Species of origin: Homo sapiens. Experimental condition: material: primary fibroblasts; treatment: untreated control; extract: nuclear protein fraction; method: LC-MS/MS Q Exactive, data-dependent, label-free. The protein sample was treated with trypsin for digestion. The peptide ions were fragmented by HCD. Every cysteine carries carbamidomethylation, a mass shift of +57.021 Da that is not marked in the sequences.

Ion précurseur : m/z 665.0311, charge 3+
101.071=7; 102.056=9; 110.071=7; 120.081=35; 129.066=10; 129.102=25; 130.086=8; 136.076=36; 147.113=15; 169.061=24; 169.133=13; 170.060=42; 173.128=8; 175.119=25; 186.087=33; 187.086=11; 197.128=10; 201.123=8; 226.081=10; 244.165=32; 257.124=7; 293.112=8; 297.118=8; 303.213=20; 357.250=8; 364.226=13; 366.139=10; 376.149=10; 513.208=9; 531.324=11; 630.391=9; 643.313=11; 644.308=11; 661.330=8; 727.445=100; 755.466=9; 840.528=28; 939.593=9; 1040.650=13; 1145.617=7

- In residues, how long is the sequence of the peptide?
  Peptide length = 17 residues.

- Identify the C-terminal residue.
  R = arginine.

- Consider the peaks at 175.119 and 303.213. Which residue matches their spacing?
  The difference is 128.094, which corresponds to lysine (K), residue mass 128.095.

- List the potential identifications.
  QNASFLYETVLPVVEKR
Probability correct: 0.99

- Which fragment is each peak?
  a_1 101.07
imm E 102.06
imm F 120.08
imm Y 136.08
int PV-28 169.13
int TV-28 173.13
y_1 175.12
int NA 186.09
int PV 197.13
int TV 201.12
b_2-17 226.08
int YE 293.11
b_3-17 297.12
y_2 303.21
y_6^2+ 364.23
y_4 531.32
y_5 630.39
b_6-18 643.31
b_6-17 644.31
b_6 661.33
y_6 727.45
y_7 840.53
y_8 939.59
y_9 1040.65

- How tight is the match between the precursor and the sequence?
  theoretical_mz=665.0300; error=+1.7 ppm.

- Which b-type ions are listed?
  b6.

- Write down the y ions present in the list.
  y1, y2, y4, y5, y6, y7, y8 and y9.